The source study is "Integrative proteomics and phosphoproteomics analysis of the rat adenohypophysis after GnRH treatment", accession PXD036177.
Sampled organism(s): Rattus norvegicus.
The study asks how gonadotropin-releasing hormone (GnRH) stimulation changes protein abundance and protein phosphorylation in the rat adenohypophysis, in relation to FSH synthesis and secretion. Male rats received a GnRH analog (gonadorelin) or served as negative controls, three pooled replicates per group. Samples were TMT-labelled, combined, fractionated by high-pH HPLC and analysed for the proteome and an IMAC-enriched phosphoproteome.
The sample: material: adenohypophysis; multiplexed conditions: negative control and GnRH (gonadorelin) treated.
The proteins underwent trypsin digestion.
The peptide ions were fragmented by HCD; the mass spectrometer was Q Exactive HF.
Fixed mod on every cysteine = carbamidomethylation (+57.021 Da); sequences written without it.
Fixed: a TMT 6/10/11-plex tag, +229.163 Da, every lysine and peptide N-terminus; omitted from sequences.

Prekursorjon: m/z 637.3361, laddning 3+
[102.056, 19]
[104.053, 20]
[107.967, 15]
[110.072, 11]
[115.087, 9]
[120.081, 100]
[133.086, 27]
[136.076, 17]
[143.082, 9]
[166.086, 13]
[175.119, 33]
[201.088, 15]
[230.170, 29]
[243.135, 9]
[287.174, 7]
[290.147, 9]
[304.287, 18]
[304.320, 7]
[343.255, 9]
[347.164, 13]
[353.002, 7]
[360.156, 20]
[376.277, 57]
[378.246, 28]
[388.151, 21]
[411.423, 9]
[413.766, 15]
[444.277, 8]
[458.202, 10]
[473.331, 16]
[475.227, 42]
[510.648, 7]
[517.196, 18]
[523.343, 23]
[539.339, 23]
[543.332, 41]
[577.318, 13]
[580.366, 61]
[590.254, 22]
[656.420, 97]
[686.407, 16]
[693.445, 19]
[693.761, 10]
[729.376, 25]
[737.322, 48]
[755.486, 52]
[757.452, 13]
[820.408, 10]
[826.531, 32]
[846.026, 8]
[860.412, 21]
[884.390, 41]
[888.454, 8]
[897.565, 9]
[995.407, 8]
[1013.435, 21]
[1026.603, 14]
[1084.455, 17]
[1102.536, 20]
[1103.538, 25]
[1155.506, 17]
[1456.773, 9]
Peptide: IAELVAAEFFDQGDR [high, 99%]
Mods: only the fixed ones; Formula: C83[13C]4H133N20[15N]O27; Calculated monoisotopic mass: 1908.9784 Da; Intensity explained: 53%; Cleavages seen: 13 of 14; From protein: cGMP-specific 3',5'-cyclic phosphodiesterase (Pde5a, O54735); Position in protein: 736-750
Peaks accounted for: 102.056 is Imm-E, 115.087 is internal AA-CO, 120.081 is Imm-F, 143.082 is internal AA, 175.119 is y1, 201.088 is internal AE, 230.170 is intact tag, 243.135 is internal EL, 290.147 is y2, 343.255 is b1, 347.164 is y3, 360.156 is y6-H2O++, 458.202 is y4-NH3, 475.227 is y4, 543.332 is b3, 590.254 is y5, 656.420 is b4, 737.322 is y6, 755.486 is b5, 826.531 is b6, 884.390 is y7, 897.565 is b7, 1013.435 is y8, 1026.603 is b8, 1155.506 is y10